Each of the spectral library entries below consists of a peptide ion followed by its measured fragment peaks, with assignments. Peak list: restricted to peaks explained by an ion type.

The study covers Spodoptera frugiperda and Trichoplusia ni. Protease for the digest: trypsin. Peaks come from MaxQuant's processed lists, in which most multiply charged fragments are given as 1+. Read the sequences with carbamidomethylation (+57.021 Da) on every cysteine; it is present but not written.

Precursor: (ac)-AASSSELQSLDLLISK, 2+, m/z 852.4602
114.0549/12 (b1)
129.1023/49 (y1-H2O)
130.0862/32 (y1-NH3)
147.1128/64 (y1)
157.0607/15 (internal-SS-H2O)
157.0971/8 (a2)
159.0762/11 (internal-AS)
173.1289/10 (internal-SL-CO)
175.0711/8 (internal-SS)
183.1129/5 (internal-SL-H2O)
185.0921/93 (b2)
199.0710/12 (internal-SE-H2O)
199.1801/9 (internal-LL-CO)
201.1233/20 (internal-SL)
216.0978/9 (internal-QS)
216.1336/19 (y2-H2O)
217.0813/10 (internal-SE)
227.1754/10 (internal-LL)
229.1179/19 (internal-LD)
234.1448/100 (y2)
242.1498/15 (internal-LQ)
244.1289/25 (a3)
254.1132/77 (b3-H2O)
272.1241/71 (b3)
316.1514/15 (internal-SLD)
341.1457/85 (b4-H2O)
342.2015/21 (internal-LDL)
347.2287/68 (y3)
359.1545/23 (b4)
428.1771/30 (b5-H2O)
429.2351/22 (internal-SLDL)
455.2867/10 (internal-LDLL)
460.3137/41 (y4)
557.2200/33 (b6-H2O)
573.3963/23 (y5)
575.2300/15 (b6)
688.4286/20 (y6)
801.5099/12 (y7)
888.5403/38 (y8)
999.5804/19 (y9-NH3)
1016.5930/19 (y9)
1129.6787/27 (y10)
1432.7943/7 (y13)
Confidence: 0.99

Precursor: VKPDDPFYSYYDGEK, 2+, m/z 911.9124
120.0810/3 (immonium F)
129.1024/100 (y1-H2O)
130.0864/4 (y1-NH3)
136.0757/5 (immonium Y)
147.1128/8 (y1)
185.0920/5 (internal-PD-CO)
211.1440/2 (b2-NH3)
213.0868/10 (internal-PD)
217.1334/4 (internal-PF-CO)
228.1705/8 (b2)
245.1286/6 (internal-PF)
251.1023/1 (internal-YS)
258.1447/2 (y2-H2O)
276.1554/1 (y2)
328.1137/33 (internal-PDD)
333.1768/13 (y3)
341.1815/1 (internal-KPD)
360.1549/3 (internal-DPF)
408.1930/6 (internal-PFY)
425.1674/3 (internal-PDDP)
448.2042/7 (y4)
456.2101/2 (internal-KPDD)
495.2252/2 (internal-PFYS)
555.2799/2 (b5)
572.2322/4 (internal-PDDPF)
593.2527/1 (y5-H2O)
611.2670/11 (y5)
735.2952/4 (internal-PDDPFY)
774.3294/9 (y6)
843.3461/1 (y7-H2O)
861.3596/20 (y7)
1024.4240/14 (y8)
1171.4926/7 (y9)
1250.5331/3 (y10-H2O)
1268.5472/38 (y10)
1383.5740/6 (y11)
1498.6038/5 (y12)
1595.6531/15 (y13)
Confidence: 0.99